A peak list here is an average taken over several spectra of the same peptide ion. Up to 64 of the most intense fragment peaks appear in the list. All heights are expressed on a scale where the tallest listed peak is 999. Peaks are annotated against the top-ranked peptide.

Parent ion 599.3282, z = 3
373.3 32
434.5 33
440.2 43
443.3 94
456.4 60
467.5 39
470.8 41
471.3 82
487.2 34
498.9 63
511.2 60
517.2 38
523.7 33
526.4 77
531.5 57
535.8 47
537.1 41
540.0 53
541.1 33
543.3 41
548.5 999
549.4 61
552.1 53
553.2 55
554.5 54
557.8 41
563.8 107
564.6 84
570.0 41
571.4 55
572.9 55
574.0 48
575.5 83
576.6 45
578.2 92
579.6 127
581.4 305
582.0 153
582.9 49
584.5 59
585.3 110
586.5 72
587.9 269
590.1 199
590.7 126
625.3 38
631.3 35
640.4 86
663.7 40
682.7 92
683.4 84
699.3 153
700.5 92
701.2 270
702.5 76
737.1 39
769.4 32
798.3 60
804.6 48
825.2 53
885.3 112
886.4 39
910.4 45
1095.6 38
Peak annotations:
y4	471.3
y5 +N	585.3
y6 +N	699.3
y7 +W	885.3
y7^2+	443.3
y9 +PL	1095.6
y9^2+	548.5
y11^2+ +AI	640.4
b5	517.2
b7 +AI	701.2
b8 +P	798.3
b7-H2O	683.4
y7 isotope	886.4
Candidate: TSQSIAIPLWNNPNLK
Confidence: 99%
Formula: C81H130N22O24; Theoretical neutral mass: 1794.9628 Da; Share of listed intensity explained: 37%; Bonds covered: 7 of 15; Protein match: Putative ribosome biogenesis protein C8F11.04 (SPAC8F11.04, Q9UT32); Taxon: Schizosaccharomyces pombe; Stretches of unproven order: T1-I5, A6-I7, P13-K16

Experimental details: Species: Schizosaccharomyces pombe. Ions fragmented via CID. The fragment scans are low resolution (about ±0.5 m/z).